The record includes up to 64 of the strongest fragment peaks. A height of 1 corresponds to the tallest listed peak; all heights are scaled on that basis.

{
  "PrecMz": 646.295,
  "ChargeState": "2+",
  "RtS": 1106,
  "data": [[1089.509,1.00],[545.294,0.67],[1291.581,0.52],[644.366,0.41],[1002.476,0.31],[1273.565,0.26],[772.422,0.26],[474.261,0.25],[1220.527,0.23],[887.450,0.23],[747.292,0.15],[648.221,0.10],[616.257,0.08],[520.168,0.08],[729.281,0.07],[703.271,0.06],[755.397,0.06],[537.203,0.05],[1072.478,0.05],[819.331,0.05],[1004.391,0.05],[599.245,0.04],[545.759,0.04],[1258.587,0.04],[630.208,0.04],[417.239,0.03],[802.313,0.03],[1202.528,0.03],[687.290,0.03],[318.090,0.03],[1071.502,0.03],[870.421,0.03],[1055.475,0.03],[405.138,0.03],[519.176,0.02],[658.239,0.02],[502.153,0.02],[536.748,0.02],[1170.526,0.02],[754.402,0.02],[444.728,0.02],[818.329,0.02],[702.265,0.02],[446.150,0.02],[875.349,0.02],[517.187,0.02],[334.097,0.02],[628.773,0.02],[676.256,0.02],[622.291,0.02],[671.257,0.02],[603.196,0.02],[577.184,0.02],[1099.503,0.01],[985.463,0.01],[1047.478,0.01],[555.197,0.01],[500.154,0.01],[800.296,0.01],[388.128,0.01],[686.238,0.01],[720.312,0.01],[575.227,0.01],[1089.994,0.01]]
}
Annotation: 318.090 internal SDD, 405.138 b4, 417.239 y3, 446.150 internal SDDQ, 474.261 y4, 502.153 b5-H2O, 520.168 b5, 536.748 y10-NH3^2, 545.294 y5, 630.208 b6-H2O, 644.366 y6, 648.221 b6, 729.281 b7-H2O, 747.292 b7, 755.397 y7-NH3, 772.422 y7, 818.329 b8, 870.421 y8-NH3, 875.349 b9, 887.450 y8, 1002.476 y9, 1004.391 b10, 1071.502 y10-H2O, 1072.478 y10-NH3, 1089.509 y10, 1202.528 y11-H2O, 1291.581 prec
ID: AMSDDQVAGELR
Confidence: almost certain
Modified residues: none
Backbone bonds with an ion: 9 of 11
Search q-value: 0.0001
Species: Periconia digitata
Measured neutral mass: 1290.575 Da
Residues the ladder does not order: A1-M2, L11-R12

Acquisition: The material is from Periconia digitata. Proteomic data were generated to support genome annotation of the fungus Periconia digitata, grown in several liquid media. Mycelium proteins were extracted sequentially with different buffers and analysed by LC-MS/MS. Peptides were generated by digestion with trypsin. MS/MS acquired on timsTOF Pro.